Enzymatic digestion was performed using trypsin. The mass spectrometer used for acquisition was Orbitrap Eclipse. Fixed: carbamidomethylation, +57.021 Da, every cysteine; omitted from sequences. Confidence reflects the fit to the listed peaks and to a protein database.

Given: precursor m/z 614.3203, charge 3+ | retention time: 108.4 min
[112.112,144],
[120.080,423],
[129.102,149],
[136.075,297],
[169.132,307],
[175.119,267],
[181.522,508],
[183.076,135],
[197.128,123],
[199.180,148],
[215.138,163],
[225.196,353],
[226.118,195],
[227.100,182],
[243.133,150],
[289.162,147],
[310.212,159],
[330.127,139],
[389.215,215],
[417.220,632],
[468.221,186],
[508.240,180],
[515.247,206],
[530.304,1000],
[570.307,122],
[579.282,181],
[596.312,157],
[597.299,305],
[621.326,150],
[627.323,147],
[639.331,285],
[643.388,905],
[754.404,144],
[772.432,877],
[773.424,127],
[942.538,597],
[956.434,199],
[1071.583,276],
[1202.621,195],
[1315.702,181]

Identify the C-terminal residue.
R, that is, arginine.

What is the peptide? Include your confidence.
* EAEPVLMEGLEILQNR, very strong

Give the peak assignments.
169.13 int PV-28
175.12 y1
183.08 b2-18
197.13 int PV
215.14 int LE-28
227.10 int EP
243.13 int LE
289.16 y2
310.21 int PVL
330.13 b3
417.22 y3
508.24 b5-18
530.30 y4
621.33 b6-18
639.33 b6
643.39 y5
772.43 y6
942.54 y8
956.43 b9
1071.58 y9
1202.62 y10
1315.70 y11

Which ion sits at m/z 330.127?
That's b3 at m/z 330.127, in other words the first 3 residues (EAE), charge 1+.

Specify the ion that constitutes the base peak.
You are looking at y4 at m/z 530.304, which corresponds to the last 4 residues (LQNR), charge 1+.

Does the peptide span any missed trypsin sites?
No site was missed.

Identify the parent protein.
glutamine--fructose-6-phosphate transaminase (isomerizing) (TGME49_231350, S8F2U3), residues 260 to 275.